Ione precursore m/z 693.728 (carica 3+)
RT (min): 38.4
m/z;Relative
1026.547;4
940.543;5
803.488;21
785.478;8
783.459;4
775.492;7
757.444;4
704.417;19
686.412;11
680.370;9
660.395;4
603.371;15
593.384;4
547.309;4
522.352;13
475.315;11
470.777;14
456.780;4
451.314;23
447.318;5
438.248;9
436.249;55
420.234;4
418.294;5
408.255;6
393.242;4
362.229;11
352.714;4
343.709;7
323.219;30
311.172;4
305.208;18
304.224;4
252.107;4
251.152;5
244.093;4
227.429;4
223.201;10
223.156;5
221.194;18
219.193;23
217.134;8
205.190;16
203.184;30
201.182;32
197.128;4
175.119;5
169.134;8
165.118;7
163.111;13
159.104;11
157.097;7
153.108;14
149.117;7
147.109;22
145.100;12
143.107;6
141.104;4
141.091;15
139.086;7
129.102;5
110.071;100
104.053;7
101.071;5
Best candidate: [+304.2054]-GLQTVHINENFAK[+304.2054]
Conf.: secure
Elemental formula: C79[13C]14H151N25[15N]2O26 | Monoisotopic mass: 2078.1734 Da | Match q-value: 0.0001
What each peak is:
immonium H	110.07
y_1+	451.31
b_5+	803.49
b_4+	704.42
cleaved tag	305.21
b_3+	603.37
b_6++	470.78
y_2+	522.35
b_1+	362.23
b_4-H2O+	686.41
b_2+	475.32
b_5-H2O+	785.48
a_5+	775.49
b_6+	940.54
immonium Q	101.07
a_2+	447.32
y_4+	783.46
y_6+	1026.55

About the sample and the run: Sample source (organism): Capra hircus. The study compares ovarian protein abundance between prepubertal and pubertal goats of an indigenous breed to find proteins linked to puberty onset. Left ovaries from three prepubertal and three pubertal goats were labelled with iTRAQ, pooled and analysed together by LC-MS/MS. Cleavage enzyme: trypsin. The mass spectrometer used for acquisition was Q Exactive HF.